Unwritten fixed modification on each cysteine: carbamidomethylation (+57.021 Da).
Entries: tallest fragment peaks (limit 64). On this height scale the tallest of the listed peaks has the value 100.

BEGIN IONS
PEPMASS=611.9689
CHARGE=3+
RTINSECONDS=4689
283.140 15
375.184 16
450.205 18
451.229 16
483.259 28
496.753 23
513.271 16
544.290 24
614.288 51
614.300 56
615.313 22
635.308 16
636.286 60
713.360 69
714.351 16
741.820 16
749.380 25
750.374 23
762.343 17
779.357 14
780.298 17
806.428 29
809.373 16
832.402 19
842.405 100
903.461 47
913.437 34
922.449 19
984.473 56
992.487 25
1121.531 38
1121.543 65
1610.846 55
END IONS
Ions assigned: 451.229 -> y3 +FER | 614.288 -> y4 +Y | 713.360 -> y5 +V | 842.405 -> y6 +E | 913.437 -> y7 +A | 984.473 -> y8 +A | 450.205 -> b4 | 636.286 -> b5 +W | 749.380 -> b6 +I | 375.184 -> b6++ | 992.487 -> b9 +TAA | 496.753 -> b9++ | 1121.543 -> b10 +E | 832.402 -> b7-H2O | 903.461 -> b8-H2O
Best match: SHPQWITAAEVYFER 0.99
Chemical formula: C85H120N22O24
Calculated monoisotopic mass: 1832.8846 Da
Matched intensity: 59%
Cleavages seen: 9 of 14
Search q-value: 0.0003
Observed mass: 1832.885 Da
Residues whose order the peaks leave open: S1-Q4, F13-R15

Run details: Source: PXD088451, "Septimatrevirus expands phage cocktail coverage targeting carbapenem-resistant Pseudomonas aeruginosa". Peptides were produced with trypsin as the protease. Instrument = timsTOF HT.